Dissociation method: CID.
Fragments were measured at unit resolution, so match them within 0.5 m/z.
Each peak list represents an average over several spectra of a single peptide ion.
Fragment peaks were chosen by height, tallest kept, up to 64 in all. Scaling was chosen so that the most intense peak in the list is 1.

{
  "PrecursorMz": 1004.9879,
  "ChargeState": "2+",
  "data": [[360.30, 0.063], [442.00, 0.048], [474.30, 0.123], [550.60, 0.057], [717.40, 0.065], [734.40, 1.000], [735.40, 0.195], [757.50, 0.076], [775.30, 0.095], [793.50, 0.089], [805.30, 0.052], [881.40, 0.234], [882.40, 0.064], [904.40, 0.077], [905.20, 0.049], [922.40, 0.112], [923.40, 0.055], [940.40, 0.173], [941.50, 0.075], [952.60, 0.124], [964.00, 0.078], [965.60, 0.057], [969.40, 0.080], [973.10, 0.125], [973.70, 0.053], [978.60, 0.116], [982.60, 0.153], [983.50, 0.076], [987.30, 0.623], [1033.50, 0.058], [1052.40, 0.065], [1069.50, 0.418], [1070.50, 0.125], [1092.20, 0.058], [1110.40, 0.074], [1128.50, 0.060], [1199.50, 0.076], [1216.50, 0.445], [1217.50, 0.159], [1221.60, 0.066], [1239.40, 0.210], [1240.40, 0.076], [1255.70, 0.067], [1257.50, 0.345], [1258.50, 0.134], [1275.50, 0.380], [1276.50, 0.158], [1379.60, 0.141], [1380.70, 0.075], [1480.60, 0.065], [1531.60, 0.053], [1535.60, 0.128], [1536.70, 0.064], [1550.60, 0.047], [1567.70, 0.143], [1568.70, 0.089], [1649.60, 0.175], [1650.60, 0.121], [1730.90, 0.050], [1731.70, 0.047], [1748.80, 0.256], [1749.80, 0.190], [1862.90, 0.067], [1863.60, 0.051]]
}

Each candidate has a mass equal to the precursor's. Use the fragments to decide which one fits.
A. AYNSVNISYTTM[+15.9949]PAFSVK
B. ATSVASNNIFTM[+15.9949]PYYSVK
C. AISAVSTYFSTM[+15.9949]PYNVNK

C, sequence AISAVSTYFSTM[+15.9949]PYNVNK. Matched fragment ions of the b and y series: 2 for A, 4 for B and 20 for C.

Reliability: secure
Explained peaks:
mz,ion
360.30,y3+
474.30,y4+
717.40,y6-NH3+
734.40,y6+
735.40,y6+ 13C
775.30,b8-H2O+ or y13-H2O++
793.50,b8+
881.40,y7+
882.40,y7+ 13C
922.40,b9-H2O+
923.40,b9-H2O+ 13C
940.40,b9+
941.50,b9+ 13C
969.40,y17++
982.60,y8+
983.50,y8+ 13C
1052.40,y9-NH3+
1069.50,y9+
1070.50,y9+ 13C
1110.40,b11-H2O+
1128.50,b11+
1199.50,y10-NH3+
1216.50,y10+
1217.50,y10+ 13C
1257.50,b12-H2O+
1258.50,b12-H2O+ 13C
1275.50,b12+
1276.50,b12+ 13C
1379.60,y11+
1380.70,y11+ 13C
1480.60,y12+
1535.60,b14+
1536.70,b14+ 13C
1550.60,y13-NH3+
1567.70,y13+
1568.70,y13+ 13C
1649.60,b15+
1650.60,b15+ 13C
1730.90,b16-H2O+
1748.80,b16+
1749.80,b16+ 13C
1862.90,b17+